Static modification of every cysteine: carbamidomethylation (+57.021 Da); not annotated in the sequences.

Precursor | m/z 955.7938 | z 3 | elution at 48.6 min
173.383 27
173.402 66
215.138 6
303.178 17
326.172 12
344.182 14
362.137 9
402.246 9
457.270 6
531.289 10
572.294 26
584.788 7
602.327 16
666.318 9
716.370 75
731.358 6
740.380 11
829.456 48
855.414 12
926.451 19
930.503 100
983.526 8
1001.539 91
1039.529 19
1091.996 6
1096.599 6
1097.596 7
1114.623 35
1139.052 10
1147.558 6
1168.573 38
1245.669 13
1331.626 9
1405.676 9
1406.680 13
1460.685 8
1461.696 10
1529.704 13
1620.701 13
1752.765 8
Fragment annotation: 215.138 = b2 | 303.178 = y3 | 326.172 = b3-H2O | 344.182 = b3 | 402.246 = y4 | 457.270 = b4 | 531.289 = y5 | 572.294 = b5 | 602.327 = y6 | 716.370 = y7 | 740.380 = b7 | 829.456 = y8 | 855.414 = b8 | 926.451 = b9 | 930.503 = y9 | 983.526 = y10-H2O | 1001.539 = y10 | 1039.529 = b10 | 1096.599 = y11-H2O | 1097.596 = y11-NH3 | 1114.623 = y11 | 1147.558 = y21(2+) | 1168.573 = b11 | 1245.669 = y12 | 1331.626 = b12 | 1405.676 = y13 | 1406.680 = y13 M+1 | 1460.685 = b13 | 1461.696 = b13 M+1 | 1620.701 = b14
First choice: ITEIDPADALEYECMLATINAEVGAR
ID confidence: near certain
Other possibilities: nothing close
Mods: only the fixed ones | Theoretical neutral mass: 2864.3572 Da | Precursor mass error: +0.8 ppm | Matched intensity: 80% | Backbone bonds with an ion: 21 of 25 | Source protein: Acetolactate synthase small subunit (ilvH, A0A0D8FWZ6) | Residues: 93-118 | Protein's organism: Ferrimicrobium acidiphilum | Stretches of unproven order: I1-T2, P6-A7, G24-R26

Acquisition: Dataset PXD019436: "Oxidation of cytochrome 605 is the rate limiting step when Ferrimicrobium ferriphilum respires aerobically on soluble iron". Sample from Ferrimicrobium acidiphilum DSM 19497. Recorded for this sample: run type: fraction series; strain: DSM 19497; material: cells; fraction: basic reverse phase fraction 10. Proteolysis: trypsin. Instrument and fragmentation method: Orbitrap Fusion, HCD.